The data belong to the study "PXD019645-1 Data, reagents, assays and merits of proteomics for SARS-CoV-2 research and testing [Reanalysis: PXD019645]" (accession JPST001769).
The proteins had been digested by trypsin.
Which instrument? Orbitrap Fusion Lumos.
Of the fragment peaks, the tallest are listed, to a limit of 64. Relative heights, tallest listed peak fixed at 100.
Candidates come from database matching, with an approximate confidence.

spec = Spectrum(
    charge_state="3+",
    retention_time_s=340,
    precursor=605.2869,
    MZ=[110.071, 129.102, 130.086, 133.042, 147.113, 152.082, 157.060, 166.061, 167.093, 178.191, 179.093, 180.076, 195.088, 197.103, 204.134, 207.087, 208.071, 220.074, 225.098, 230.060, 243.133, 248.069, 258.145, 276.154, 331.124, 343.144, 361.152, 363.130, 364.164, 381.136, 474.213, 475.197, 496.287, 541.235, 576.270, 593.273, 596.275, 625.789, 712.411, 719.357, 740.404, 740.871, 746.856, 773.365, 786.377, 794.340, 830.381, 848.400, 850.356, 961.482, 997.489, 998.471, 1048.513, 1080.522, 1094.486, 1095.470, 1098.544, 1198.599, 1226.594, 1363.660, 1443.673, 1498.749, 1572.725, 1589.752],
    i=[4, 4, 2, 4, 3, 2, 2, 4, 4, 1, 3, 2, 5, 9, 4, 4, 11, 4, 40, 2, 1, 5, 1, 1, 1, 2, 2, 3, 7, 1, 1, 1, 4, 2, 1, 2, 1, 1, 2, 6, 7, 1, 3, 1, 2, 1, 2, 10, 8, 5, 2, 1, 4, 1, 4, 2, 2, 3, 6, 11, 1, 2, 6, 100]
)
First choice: SHPELRPFPC[Carbamidomethyl]TQC[Carbamidomethyl]GK, 99%
PTMs: carbamidomethylation on C10 and carbamidomethylation on C13
Calculated mass: 1812.8400 Da
Precursor error: -0.6 ppm
Intensity explained: 66%
Neutral mass: 1812.839 Da
Peak labels: [(1589.752, "y13+"), (225.098, "b2+"), (1363.660, "y11+"), (197.103, "a2+"), (850.356, "y7+"), (364.164, "y3+"), (740.404, "internal PELRPF"), (1572.725, "y13-NH3+"), (110.071, "imm(H)"), (133.042, "imm(C(cam))"), (204.134, "y2+"), (496.287, "internal PELR"), (129.102, "y1-H2O+"), (207.087, "b2-H2O+"), (147.113, "y1+"), (746.856, "y12++"), (130.086, "y1-NH3+"), (593.273, "y5+"), (786.377, "y13-H2O++"), (625.789, "y10++"), (474.213, "y4-H2O+"), (475.197, "y4-NH3+"), (243.133, "internal EL")]